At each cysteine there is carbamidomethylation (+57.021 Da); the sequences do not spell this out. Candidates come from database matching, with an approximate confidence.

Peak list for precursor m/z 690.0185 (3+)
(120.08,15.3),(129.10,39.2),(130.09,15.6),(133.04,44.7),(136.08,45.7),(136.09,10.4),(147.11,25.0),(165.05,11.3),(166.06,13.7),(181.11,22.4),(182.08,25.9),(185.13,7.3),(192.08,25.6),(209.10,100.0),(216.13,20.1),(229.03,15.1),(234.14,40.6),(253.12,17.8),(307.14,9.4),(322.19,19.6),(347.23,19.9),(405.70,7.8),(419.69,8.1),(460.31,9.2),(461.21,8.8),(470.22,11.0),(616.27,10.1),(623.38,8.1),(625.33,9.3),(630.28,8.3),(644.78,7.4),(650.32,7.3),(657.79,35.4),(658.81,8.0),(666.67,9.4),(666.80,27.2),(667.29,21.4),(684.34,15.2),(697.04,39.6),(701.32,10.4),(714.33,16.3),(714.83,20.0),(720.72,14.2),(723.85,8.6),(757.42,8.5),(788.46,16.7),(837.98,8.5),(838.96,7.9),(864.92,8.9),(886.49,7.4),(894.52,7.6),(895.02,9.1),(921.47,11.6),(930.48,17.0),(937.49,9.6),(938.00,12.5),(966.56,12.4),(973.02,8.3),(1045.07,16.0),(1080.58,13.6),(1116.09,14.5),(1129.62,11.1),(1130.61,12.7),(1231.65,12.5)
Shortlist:
1. AHLEYSHTYETLYILSK (prob. 0.99)
Modifications: none | Molecular formula: C96H142N22O29 | Calculated monoisotopic mass: 2067.0313 Da | Precursor error: +1.1 ppm | Cleavages seen: 13 of 16 | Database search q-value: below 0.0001 | Protein match: F-box only protein 41 (FBXO41, Q8TF61) | Residues: 27-43 | Organism: Homo sapiens | Order not shown by the fragments: A1-H2, E4-S6
Peak labels:
(120.08,15.3) = none,(129.10,39.2) = y_1-H2O,(130.09,15.6) = y_1-NH3,(133.04,44.7) = none,(136.08,45.7) = Imm-Y,(136.09,10.4) = none,(147.11,25.0) = y_1,(165.05,11.3) = none,(166.06,13.7) = none,(181.11,22.4) = a_2,(182.08,25.9) = none,(185.13,7.3) = none,(192.08,25.6) = none,(209.10,100.0) = b_2,(216.13,20.1) = y_2-H2O,(229.03,15.1) = none,(234.14,40.6) = y_2,(253.12,17.8) = none,(307.14,9.4) = none,(322.19,19.6) = b_3,(347.23,19.9) = y_3,(405.70,7.8) = none,(419.69,8.1) = b_7++,(460.31,9.2) = y_4,(461.21,8.8) = b_8-H2O++,(470.22,11.0) = b_8++,(616.27,10.1) = b_10++,(623.38,8.1) = y_5,(625.33,9.3) = none,(630.28,8.3) = none,(644.78,7.4) = none,(650.32,7.3) = none,(657.79,35.4) = b_11-H2O++,(658.81,8.0) = none,(666.67,9.4) = none,(666.80,27.2) = b_11++,(667.29,21.4) = none,(684.34,15.2) = parent-NH3+++,(697.04,39.6) = none,(701.32,10.4) = b_6,(714.33,16.3) = b_12-H2O++,(714.83,20.0) = b_12-H2O++ isotope,(720.72,14.2) = none,(723.85,8.6) = none,(757.42,8.5) = none,(788.46,16.7) = none,(837.98,8.5) = none,(838.96,7.9) = none,(864.92,8.9) = y_14-H2O++,(886.49,7.4) = none,(894.52,7.6) = none,(895.02,9.1) = none,(921.47,11.6) = y_15-H2O++,(930.48,17.0) = y_15++,(937.49,9.6) = none,(938.00,12.5) = none,(966.56,12.4) = y_8,(973.02,8.3) = none,(1045.07,16.0) = none,(1080.58,13.6) = none,(1116.09,14.5) = none,(1129.62,11.1) = y_9,(1130.61,12.7) = none,(1231.65,12.5) = none

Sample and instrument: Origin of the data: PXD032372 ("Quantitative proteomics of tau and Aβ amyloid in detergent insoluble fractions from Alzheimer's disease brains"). Sample organism: Homo sapiens. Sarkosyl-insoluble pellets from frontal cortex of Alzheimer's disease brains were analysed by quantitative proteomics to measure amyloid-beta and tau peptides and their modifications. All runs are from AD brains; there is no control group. The sample: material: frontal cortex; clinical group: Alzheimer's disease. The peptides come from proteins digested with trypsin. Note that the data were acquired on Orbitrap Eclipse with HCD fragmentation.